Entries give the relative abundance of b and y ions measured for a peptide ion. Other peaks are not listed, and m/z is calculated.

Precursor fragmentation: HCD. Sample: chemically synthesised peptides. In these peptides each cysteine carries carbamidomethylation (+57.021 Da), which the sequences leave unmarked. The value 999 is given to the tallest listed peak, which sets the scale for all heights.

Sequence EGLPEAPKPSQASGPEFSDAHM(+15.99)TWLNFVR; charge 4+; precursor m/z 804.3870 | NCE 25
175.12	65	y(1)
187.07	398	b(2)
300.16	161	b(3)
421.26	18	y(3)
526.25	40	b(5)
535.30	48	y(4)
597.29	29	b(6)
603.31	16	b(12)(2+)
610.31	68	y(9)(2+)
622.63	134	y(15)(3+)
641.63	34	y(16)(3+)
645.82	183	y(10)(2+)
646.83	50	b(13)(2+)
648.38	43	y(5)
703.34	39	y(11)(2+)
746.85	93	y(12)(2+)
760.68	17	b(22)(3+)
788.39	38	b(16)(2+)
798.37	113	y(21)(3+)
820.39	167	y(13)(2+)
834.46	62	y(6)
841.07	18	y(22)(3+)
873.42	193	y(23)(3+)
884.91	47	y(14)(2+)
897.10	268	y(24)(3+)
933.44	180	y(15)(2+)
935.51	107	y(7)
940.11	108	y(25)(3+)
961.95	178	y(16)(2+)
962.95	91	b(19)(2+)
972.46	999	y(26)(3+)
1005.46	183	y(17)(2+)
1040.98	100	y(18)(2+)
1082.55	80	y(8)
1197.05	135	y(21)(2+)
1219.60	27	y(9)
1290.64	23	y(10)
1492.70	25	y(12)

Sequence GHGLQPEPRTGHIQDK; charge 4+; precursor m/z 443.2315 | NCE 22
147.11	63	y(1)
195.09	363	b(2)
233.13	70	y(6)(3+)
295.66	128	b(6)(2+)
351.19	523	y(9)(3+)
365.19	125	b(4)
423.21	221	b(12)(3+)
426.56	338	y(11)(3+)
493.25	352	b(5)
503.28	147	y(4)
525.95	193	y(14)(3+)
526.29	754	y(9)(2+)
541.94	198	b(15)(3+)
634.32	103	b(12)(2+)
639.33	999	y(11)(2+)
640.34	293	y(5)
703.36	83	y(12)(2+)
719.35	97	b(7)

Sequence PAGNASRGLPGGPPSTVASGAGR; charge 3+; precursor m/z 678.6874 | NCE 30
169.10	316	b(2)
175.12	264	y(1)
226.12	158	b(3)
412.72	200	b(9)(2+)
447.23	264	y(5)
500.26	958	y(11)(2+)
518.27	818	y(6)
518.27	818	b(12)(2+)
557.29	149	y(13)(2+)
605.81	516	y(14)(2+)
617.34	329	y(7)
718.38	262	y(8)
805.42	325	y(9)
812.43	220	y(18)(2+)
824.44	538	b(9)
902.47	999	y(10)
904.97	208	y(20)(2+)
933.48	965	y(21)(2+)
969.00	928	y(22)(2+)
978.51	181	b(11)
999.52	205	y(11)
1035.53	778	b(12)
1210.62	170	y(14)

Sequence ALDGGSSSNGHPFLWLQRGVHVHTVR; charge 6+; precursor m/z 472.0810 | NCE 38
175.12	743	y(1)
185.13	466	b(2)
256.65	660	y(4)(2+)
274.19	145	y(2)
306.18	100	y(5)(2+)
357.18	57	b(4)
374.71	109	y(6)(2+)
375.24	723	y(3)
496.62	110	y(12)(3+)
512.29	890	y(4)
534.31	130	y(13)(3+)
583.33	117	y(14)(3+)
594.84	265	y(10)(2+)
611.36	265	y(5)
615.68	486	y(15)(3+)
651.38	553	y(11)(2+)
744.42	894	y(12)(2+)
748.42	133	y(6)
800.96	962	y(13)(2+)
874.50	640	y(14)(2+)
904.51	177	y(8)
923.02	999	y(15)(2+)
991.55	53	y(16)(2+)

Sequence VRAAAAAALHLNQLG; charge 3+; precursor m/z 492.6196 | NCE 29
189.12	85	y(2)
270.67	34	b(6)(2+)
306.18	39	b(7)(2+)
341.70	24	b(8)(2+)
397.73	6	y(7)(2+)
398.25	18	b(9)(2+)
398.25	18	b(4)
466.77	211	b(10)(2+)
469.29	63	b(5)
523.32	176	b(11)(2+)
540.33	131	b(6)
580.34	649	b(12)(2+)
611.36	76	b(7)
644.37	999	b(13)(2+)
682.40	41	b(8)
700.91	8	b(14)(2+)
795.48	94	b(9)
932.54	24	b(10)

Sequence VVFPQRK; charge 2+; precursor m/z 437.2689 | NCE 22
147.11	19	y(1)
199.14	497	b(2)
264.67	66	y(4)(2+)
303.21	9	y(2)
338.20	999	y(5)(2+)
346.21	101	b(3)
387.73	160	y(6)(2+)
431.27	20	y(3)
528.33	718	y(4)
675.39	786	y(5)
727.42	14	b(6)
774.46	47	y(6)

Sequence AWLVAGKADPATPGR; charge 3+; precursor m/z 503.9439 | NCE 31
165.10	21	y(3)(2+)
175.12	103	y(1)
232.14	11	y(2)
258.12	999	b(2)
299.67	86	y(6)(2+)
329.19	238	y(3)
371.21	222	b(3)
399.24	10	b(8)(2+)
430.24	130	y(4)
456.75	77	y(9)(2+)
456.75	77	b(9)(2+)
470.28	23	b(4)
485.26	244	y(10)(2+)
501.28	62	y(5)
505.28	46	b(10)(2+)
520.78	555	y(11)(2+)
570.31	542	y(12)(2+)
598.33	803	y(6)
598.33	803	b(6)
626.85	644	y(13)(2+)
668.36	15	b(14)(2+)
713.36	170	y(7)
784.39	216	y(8)
912.49	42	y(9)
912.49	42	b(9)
969.51	34	y(10)
1040.55	52	y(11)